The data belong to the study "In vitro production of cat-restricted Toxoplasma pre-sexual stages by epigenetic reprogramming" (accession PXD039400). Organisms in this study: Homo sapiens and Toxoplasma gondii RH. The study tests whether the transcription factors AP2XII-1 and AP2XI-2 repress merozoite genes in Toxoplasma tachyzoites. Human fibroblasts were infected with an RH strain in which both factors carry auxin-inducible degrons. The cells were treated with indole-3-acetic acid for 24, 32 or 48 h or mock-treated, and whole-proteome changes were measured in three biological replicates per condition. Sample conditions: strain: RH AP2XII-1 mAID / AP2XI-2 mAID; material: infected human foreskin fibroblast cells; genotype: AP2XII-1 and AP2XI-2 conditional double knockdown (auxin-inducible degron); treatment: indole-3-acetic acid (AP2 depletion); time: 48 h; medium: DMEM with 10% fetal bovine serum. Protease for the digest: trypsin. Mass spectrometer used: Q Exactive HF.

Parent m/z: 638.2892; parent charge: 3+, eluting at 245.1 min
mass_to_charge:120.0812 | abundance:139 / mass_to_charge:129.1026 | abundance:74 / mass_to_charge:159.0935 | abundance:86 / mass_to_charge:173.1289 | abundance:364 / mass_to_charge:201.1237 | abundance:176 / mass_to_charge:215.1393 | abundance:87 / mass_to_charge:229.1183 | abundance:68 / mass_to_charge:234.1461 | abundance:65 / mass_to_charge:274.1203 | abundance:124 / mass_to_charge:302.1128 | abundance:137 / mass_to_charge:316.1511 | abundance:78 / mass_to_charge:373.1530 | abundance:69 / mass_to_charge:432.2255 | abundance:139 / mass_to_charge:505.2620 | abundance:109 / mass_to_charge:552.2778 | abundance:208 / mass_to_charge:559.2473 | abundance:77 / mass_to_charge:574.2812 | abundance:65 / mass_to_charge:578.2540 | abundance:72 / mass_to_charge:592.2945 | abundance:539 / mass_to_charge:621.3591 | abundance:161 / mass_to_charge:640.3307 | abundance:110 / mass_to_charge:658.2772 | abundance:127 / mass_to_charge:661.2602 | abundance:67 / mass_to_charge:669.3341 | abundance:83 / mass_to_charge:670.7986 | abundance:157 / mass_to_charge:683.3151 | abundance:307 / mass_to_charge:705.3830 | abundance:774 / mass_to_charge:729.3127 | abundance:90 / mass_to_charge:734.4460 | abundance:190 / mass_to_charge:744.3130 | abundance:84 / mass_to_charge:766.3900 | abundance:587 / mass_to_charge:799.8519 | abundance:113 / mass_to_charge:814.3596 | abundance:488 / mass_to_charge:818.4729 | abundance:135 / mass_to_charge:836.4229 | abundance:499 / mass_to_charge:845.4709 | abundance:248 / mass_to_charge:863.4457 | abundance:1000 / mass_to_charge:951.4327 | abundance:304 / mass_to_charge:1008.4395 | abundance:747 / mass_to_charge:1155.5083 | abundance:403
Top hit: SLDWAANFGHMMGFNSK
Match confidence: 99%
PTMs: none
Theoretical neutral mass: 1911.8396 Da
Mass error: +3.2 ppm
Bond coverage: 9 of 16
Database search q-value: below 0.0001
Species: Toxoplasma gondii
Neutral mass: 1911.846 Da
Matched peaks: 120.0812 = immonium F, 129.1026 = y1-H2O, 159.0935 = immonium W, 173.1289 = a2, 201.1237 = b2, 234.1461 = y2, 316.1511 = b3, 373.1530 = int(DWA), 552.2778 = y5, 578.2540 = y10^2, 670.7986 = y12^2, 683.3151 = y6, 814.3596 = y7, 1008.4395 = y9, 1155.5083 = y10